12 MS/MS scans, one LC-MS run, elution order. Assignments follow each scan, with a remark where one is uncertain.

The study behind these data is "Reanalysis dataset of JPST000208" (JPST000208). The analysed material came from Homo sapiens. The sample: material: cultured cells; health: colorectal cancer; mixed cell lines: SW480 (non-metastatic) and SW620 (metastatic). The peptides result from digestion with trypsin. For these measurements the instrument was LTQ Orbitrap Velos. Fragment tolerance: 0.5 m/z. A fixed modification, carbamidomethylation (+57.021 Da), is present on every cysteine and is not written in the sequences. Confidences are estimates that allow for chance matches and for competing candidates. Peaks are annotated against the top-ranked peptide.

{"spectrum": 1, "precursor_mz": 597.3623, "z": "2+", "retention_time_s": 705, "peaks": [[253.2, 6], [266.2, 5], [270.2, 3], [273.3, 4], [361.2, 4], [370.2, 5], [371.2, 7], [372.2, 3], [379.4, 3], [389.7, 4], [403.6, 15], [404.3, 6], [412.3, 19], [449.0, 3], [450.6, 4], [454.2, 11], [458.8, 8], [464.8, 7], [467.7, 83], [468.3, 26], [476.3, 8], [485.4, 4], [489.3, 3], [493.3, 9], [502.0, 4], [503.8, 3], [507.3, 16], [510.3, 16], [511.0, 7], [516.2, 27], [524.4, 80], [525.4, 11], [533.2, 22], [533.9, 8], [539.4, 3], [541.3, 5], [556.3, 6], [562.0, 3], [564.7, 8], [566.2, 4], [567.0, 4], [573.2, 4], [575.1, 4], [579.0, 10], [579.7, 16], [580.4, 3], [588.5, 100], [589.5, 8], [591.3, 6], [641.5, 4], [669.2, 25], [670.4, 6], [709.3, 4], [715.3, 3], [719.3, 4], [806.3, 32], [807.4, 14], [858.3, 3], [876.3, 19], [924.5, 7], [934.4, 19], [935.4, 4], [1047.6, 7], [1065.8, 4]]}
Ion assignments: 709.3: y6, 924.5: y8, 270.2: b2, 485.4: b4, 556.3: b5, 669.2: b6, 806.3: b7, 403.6: b7 2+, 934.4: b8, 467.7: b8 2+, 1047.6: b9, 524.4: b9 2+, 253.2: b2-NH3, 588.5: parent-H2O 2+, 807.4: b7 isotope, 935.4: b8 isotope
First choice: IRSQAIHQLK [99%]
Calculated mass: 1192.7040 Da; Precursor error: +5.0 ppm; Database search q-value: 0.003; Protein: Lysine--tRNA ligase (KARS1, Q15046); Order not shown by the fragments: I1-R2, S3-Q4

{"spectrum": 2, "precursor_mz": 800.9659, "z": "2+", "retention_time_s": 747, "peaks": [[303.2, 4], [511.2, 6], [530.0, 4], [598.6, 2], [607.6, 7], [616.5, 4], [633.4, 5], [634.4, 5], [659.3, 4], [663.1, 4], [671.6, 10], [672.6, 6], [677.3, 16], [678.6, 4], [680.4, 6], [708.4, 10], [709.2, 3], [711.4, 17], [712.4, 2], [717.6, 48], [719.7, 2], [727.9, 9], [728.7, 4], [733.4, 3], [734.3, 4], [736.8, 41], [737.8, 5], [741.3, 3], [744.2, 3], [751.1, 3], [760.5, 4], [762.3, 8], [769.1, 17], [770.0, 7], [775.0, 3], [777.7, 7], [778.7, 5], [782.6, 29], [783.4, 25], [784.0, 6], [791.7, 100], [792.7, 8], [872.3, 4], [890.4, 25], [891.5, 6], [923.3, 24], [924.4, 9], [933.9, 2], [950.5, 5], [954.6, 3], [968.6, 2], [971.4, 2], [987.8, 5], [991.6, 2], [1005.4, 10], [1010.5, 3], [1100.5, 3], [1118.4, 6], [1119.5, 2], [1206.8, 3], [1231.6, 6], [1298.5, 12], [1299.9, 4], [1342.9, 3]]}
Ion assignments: 303.2: y2, 762.3: y6, 890.4: y7, 1005.4: y8, 1118.4: y9, 1231.6: y10, 680.4: y11 2+, 711.4: b6, 968.6: b8, 1298.5: b11, 727.9: b12 2+, 872.3: y7-H2O, 1100.5: y9-H2O, 950.5: b8-H2O, 791.7: parent-H2O 2+, 712.4: b6 isotope, 891.5: y7 isotope, 1119.5: y9 isotope
First choice: LKQLIDKETNDRK [90%]
Calculated mass: 1599.8944 Da; Precursor error: +14.3 ppm; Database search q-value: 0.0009; Protein: Desmoplakin (DSP, P15924); Order not shown by the fragments: L1-K2, T9-D11

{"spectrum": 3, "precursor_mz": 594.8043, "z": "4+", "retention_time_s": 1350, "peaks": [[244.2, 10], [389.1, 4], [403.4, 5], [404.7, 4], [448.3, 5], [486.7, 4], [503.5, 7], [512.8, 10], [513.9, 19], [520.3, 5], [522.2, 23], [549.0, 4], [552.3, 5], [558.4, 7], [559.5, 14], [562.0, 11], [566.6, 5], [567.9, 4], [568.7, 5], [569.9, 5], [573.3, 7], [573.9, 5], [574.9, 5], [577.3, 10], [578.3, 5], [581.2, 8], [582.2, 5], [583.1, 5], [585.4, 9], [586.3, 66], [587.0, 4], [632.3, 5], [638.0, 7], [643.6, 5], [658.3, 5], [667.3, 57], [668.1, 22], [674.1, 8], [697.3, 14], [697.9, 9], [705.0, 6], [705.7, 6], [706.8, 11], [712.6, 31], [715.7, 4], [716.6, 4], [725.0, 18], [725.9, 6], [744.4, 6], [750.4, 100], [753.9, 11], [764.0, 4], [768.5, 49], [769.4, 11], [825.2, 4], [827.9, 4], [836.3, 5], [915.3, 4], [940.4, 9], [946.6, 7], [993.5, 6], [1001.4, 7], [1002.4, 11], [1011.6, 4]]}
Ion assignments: 244.2: y2, 667.3: y12 2+, 725.0: y13 2+, 768.5: y14 2+, 512.8: y14 3+, 946.6: y17 2+, 712.6: y19 3+, 750.4: y20 3+, 522.2: b9 2+, 586.3: a5 or b10 2+
First choice: KLDKENLSDERASGQSCTLPK [99%]
Calculated mass: 2375.1751 Da; Precursor error: +5.5 ppm; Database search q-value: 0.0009; Protein: Regulator of nonsense transcripts 3B (UPF3B, Q9BZI7); Order not shown by the fragments: D3-K4, E5-L7, E10-L19, P20-K21

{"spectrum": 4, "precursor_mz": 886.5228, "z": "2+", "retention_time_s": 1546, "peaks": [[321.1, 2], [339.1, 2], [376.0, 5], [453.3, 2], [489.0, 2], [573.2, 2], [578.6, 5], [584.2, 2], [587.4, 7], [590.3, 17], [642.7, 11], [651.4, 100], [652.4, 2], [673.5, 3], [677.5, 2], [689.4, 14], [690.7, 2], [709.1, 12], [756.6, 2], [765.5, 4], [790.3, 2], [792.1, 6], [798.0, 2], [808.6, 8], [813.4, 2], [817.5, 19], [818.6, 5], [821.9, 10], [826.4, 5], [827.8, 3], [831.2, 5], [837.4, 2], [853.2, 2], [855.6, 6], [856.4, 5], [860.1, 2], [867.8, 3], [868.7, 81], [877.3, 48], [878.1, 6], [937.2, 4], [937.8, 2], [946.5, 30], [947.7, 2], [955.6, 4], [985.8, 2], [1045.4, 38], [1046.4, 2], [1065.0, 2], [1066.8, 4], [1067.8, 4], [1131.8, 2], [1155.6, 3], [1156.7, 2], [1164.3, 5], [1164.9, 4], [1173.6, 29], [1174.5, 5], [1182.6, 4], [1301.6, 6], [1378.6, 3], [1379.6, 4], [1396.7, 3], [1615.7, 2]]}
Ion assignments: 376.0: y3, 489.0: y4, 590.3: y5, 689.4: y6, 817.5: y7, 946.5: y8, 1045.4: y9, 1173.6: y10, 587.4: y10 2+, 651.4: y11 2+, 709.1: y12 2+, 765.5: y13 2+, 821.9: y14 2+, 826.4: b7, 955.6: b8, 1182.6: b10, 1396.7: b12, 573.2: y5-NH3, 1155.6: y10-H2O, 453.3: b4-H2O, 808.6: b7-H2O, 1379.6: b12-NH3, 642.7: b11 2+ or y11-H2O 2+, 877.3: parent-H2O 2+, 818.6: y7 isotope, 947.7: y8 isotope, 1046.4: y9 isotope, 1174.5: y10 isotope
First choice: EILDKKVEKVTISNR [99%]
Calculated mass: 1771.0203 Da; Precursor error: +6.0 ppm; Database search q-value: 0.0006; Order not shown by the fragments: S13-R15

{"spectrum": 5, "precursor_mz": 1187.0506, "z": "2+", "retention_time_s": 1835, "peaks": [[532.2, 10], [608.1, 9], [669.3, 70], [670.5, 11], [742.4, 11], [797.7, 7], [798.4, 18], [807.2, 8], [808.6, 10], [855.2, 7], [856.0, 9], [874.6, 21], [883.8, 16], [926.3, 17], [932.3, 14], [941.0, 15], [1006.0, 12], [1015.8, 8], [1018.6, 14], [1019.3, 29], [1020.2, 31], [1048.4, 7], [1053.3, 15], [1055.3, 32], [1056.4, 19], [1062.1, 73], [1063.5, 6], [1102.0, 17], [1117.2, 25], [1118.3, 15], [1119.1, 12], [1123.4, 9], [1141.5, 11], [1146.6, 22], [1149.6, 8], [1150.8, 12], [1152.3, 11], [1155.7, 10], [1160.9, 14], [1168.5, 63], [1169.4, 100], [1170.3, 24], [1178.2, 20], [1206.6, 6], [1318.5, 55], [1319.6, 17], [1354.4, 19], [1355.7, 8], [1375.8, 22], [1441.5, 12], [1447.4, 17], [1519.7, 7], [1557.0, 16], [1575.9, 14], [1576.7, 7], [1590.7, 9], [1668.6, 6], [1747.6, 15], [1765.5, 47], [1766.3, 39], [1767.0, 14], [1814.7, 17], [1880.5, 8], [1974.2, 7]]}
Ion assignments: 608.1: y5, 1447.4: y13, 1575.9: y14, 798.4: b9, 926.3: b10, 1168.5: b12, 797.7: b16 2+, 1765.5: b18, 1747.6: b18-H2O, 1048.4: b21-H2O 2+, 1178.2: parent-H2O 2+, 1766.3: b18 isotope
First choice: VEHGGSSGSKQNSDHSNGSFNLK [60%] or other [40%]

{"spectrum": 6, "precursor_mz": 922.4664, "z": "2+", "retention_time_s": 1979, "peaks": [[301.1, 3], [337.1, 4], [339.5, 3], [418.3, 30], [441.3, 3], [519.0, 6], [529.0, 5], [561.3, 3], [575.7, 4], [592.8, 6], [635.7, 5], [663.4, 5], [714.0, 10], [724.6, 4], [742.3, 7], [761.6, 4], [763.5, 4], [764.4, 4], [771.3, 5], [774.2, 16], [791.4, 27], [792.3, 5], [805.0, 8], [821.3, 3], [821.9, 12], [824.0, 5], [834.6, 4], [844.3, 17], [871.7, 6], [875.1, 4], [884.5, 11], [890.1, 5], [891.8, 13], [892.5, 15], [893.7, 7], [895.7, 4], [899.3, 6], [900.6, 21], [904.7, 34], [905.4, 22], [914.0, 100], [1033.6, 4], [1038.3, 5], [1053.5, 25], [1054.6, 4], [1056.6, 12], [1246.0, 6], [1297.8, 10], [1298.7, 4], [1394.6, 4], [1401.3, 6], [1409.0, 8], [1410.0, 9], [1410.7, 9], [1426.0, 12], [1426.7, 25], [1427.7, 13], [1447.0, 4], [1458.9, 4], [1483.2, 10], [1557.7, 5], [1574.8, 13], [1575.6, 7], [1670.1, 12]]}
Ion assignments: 418.3: y3, 1053.5: y8, 1574.8: y12, 844.3: y13 2+, 561.3: b4, 791.4: b6, 1056.6: b8, 592.8: b9 2+, 1297.8: b10, 1426.7: b11, 714.0: b11 2+, 771.3: y6-NH3, 1557.7: y12-NH3, 763.5: a6, 900.6: a7, 792.3: b6 isotope, 1054.6: y8 isotope, 1298.7: b10 isotope, 1427.7: b11 isotope
First choice: RLQYTEHQQLEGWR [99%]
Calculated mass: 1842.9125 Da; Precursor error: +3.1 ppm; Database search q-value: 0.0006; Order not shown by the fragments: Q3-Y4, T5-E6, H7-Q8, G12-R14

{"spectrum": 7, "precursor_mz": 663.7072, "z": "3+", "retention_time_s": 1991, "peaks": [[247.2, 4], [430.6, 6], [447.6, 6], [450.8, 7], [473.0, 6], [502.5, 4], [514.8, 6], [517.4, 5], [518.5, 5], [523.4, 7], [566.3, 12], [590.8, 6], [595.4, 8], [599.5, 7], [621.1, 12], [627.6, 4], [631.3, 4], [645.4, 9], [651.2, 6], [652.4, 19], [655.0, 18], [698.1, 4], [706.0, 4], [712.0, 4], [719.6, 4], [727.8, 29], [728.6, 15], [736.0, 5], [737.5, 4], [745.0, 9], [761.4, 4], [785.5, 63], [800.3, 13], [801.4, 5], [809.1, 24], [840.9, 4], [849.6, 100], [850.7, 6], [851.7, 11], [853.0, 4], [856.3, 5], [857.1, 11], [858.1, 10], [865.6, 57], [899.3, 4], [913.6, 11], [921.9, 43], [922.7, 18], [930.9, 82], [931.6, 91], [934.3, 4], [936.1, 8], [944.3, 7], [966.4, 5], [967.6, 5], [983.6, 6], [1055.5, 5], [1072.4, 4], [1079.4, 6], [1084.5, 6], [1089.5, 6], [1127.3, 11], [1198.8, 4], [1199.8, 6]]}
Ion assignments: 502.5: y4, 473.0: y8 2+, 727.8: y12 2+, 785.5: y13 2+, 849.6: y14 2+, 930.9: y15 2+, 621.1: y15 3+, 761.4: b6, 523.4: b8 2+, 809.1: b13 2+, 865.6: b14 2+, 921.9: b15 2+, 800.3: b13-H2O 2+ or b13-NH3 2+
First choice: KYKDIIRQPSEEEIIK [98%]
Calculated mass: 1988.0942 Da; Precursor error: +2.8 ppm; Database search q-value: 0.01; Protein: Astrocytic phosphoprotein PEA-15 (PEA15, Q15121); Order not shown by the fragments: R7-Q8, P9-E12

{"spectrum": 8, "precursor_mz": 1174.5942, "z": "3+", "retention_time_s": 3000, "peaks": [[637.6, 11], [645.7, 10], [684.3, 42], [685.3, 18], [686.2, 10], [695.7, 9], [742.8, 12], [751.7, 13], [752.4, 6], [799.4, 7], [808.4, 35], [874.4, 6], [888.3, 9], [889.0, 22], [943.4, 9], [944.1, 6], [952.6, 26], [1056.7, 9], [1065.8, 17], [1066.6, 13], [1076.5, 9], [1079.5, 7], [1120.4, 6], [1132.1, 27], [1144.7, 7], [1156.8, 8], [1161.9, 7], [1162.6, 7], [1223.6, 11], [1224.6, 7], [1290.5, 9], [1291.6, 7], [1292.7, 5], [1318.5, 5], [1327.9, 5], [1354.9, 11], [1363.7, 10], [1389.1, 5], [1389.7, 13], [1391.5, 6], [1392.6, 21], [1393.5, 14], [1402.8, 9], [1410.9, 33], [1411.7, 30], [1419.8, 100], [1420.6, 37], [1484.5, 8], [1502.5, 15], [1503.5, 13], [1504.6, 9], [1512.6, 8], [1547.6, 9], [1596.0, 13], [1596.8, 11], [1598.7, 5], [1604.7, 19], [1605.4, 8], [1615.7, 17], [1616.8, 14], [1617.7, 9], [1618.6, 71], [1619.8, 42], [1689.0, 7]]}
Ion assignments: 684.3: y7, 1392.6: y14, 1618.6: y16, 874.4: y17 2+, 1223.6: y23 2+, 1290.5: b10, 645.7: b10 2+, 1389.7: b11, 1502.5: b12, 751.7: b12 2+, 1615.7: b13, 808.4: b13 2+, 888.3: b14 2+, 952.6: b15 2+, 1065.8: b17 2+, 1327.9: b22 2+, 1419.8: b24 2+, 1547.6: b27 2+, 1604.7: b28 2+, 1484.5: b12-H2O, 1598.7: b13-NH3, 1318.5: b22-H2O 2+, 1410.9: b24-H2O 2+, 943.4: b15-H2O 2+ or b7-H2O, 685.3: y7 isotope, 1291.6: b10 isotope, 1393.5: y14 isotope, 1503.5: b12 isotope, 1619.8: y16 isotope
First choice: ECYQSHRDTIVLLCKPEPELNAAIPSANPAK [90%]
Calculated mass: 3520.7443 Da; Precursor error: +4.7 ppm; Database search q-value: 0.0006; Protein: Programmed cell death 6-interacting protein (PDCD6IP, Q8WUM4); Order not shown by the fragments: E1-D8, T9-I10, P16-E17, P18-A22, A23-I24, P25-A27, P29-K31

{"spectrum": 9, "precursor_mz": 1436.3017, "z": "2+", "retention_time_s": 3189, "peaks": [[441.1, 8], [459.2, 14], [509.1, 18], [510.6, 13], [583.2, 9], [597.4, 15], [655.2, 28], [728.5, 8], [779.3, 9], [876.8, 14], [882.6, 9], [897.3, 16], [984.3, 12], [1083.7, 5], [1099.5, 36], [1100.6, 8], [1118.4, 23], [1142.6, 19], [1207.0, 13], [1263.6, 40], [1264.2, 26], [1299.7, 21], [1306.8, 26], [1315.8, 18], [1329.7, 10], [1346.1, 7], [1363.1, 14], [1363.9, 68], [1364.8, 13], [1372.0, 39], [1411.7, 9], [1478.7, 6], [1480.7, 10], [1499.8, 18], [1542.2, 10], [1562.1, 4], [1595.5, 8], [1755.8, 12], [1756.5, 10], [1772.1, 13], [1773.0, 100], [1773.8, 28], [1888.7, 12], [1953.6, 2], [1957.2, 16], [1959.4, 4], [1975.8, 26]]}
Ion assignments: 459.2: y4, 655.2: y6, 897.3: y8, 1363.9: y12, 1773.0: y16, 597.4: b5, 728.5: b6, 984.3: b8, 1099.5: b9, 1595.5: b14, 1263.6: b22 2+, 1755.8: y16-NH3, 1306.8: b11-H2O, 1957.2: b17-H2O, 1480.7: a13, 1100.6: b9 isotope, 1364.8: y12 isotope, 1773.8: y16 isotope
First choice: LILEQMQKDPQALSEHLKNPVIAQK [90%]
Calculated mass: 2870.5688 Da; Precursor error: +7.0 ppm; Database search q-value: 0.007; Protein: Stress-induced-phosphoprotein 1 (STIP1, P31948); Order not shown by the fragments: L1-Q5, Q7-K8, P10-L13, E15-L17, K18-N19, P20-V21, A23-K25

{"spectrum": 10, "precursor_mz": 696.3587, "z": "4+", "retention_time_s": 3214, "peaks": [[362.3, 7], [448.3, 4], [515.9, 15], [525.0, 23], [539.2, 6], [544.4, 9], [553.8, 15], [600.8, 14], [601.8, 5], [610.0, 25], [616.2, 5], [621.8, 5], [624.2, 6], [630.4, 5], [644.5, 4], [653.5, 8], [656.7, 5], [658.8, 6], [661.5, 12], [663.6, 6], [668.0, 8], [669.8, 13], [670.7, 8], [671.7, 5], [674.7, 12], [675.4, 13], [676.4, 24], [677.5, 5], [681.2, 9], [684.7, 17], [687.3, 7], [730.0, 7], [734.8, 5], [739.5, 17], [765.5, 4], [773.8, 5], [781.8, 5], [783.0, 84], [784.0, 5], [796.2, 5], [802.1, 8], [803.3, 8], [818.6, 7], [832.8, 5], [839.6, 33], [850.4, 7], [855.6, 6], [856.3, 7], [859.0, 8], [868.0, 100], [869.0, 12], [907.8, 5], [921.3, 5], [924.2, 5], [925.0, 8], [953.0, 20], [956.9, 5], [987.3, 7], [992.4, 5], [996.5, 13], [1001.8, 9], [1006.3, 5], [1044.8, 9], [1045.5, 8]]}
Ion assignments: 362.3: y3, 681.2: y6, 1006.3: y9, 739.5: y13 2+, 783.0: y14 2+, 839.6: y15 2+, 868.0: y16 2+, 953.0: y18 2+, 996.5: y19 2+, 1044.8: y20 2+, 525.0: b10 2+, 610.0: b12 2+, 653.5: b13 2+, 859.0: y16-H2O 2+, 676.4: b6-H2O, 677.5: b6-H2O isotope
First choice: DLKHSLPSGLGLSETQITSHGFDNTK [99%]
Calculated mass: 2781.3933 Da; Precursor error: +4.4 ppm; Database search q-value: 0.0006; Protein: Arfaptin-1 (ARFIP1, P53367); Order not shown by the fragments: D1-L6, G9-L10, E14-I17, T18-H20, G21-D23, N24-K26

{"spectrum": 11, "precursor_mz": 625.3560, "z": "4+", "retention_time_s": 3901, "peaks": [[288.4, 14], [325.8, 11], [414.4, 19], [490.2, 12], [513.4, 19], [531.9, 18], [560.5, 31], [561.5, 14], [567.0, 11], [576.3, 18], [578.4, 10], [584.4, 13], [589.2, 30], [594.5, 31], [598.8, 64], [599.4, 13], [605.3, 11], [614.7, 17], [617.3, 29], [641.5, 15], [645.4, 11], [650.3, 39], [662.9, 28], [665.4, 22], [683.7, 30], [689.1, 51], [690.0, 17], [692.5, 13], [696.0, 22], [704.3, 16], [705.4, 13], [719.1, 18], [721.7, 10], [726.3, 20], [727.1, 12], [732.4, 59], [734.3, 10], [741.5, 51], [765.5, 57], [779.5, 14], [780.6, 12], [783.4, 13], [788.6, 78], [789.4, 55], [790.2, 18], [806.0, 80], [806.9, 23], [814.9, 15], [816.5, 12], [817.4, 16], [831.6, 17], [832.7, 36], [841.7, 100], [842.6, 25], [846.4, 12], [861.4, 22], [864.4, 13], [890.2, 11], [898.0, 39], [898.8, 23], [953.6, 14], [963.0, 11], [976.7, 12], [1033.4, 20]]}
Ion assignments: 741.5: y7, 641.5: y12 2+, 689.1: b6, 414.4: b4 or b7-H2O 2+
First choice: DLGQCDRFKPIRTGISPLALIK [90%]
Calculated mass: 2497.3839 Da; Precursor error: +4.4 ppm; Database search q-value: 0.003; Protein: Apolipoprotein B-100 (APOB, P04114); Order not shown by the fragments: D1-D6, R7-P10, I11-I15, S16-K22

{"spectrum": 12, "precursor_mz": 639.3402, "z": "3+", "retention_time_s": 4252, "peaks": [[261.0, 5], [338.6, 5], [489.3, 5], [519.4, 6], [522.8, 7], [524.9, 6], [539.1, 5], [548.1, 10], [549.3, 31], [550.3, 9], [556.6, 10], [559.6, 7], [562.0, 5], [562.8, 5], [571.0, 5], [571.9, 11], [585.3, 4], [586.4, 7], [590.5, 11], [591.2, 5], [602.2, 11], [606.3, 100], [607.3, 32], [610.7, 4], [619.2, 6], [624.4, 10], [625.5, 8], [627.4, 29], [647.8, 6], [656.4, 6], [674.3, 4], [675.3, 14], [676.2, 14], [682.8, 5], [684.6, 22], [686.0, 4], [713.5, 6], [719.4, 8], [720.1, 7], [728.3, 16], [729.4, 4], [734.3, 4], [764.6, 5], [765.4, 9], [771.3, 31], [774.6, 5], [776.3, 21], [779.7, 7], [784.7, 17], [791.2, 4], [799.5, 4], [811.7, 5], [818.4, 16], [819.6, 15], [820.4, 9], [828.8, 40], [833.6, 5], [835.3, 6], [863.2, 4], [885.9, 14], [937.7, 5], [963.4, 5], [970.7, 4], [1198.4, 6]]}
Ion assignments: none
First choice: not identified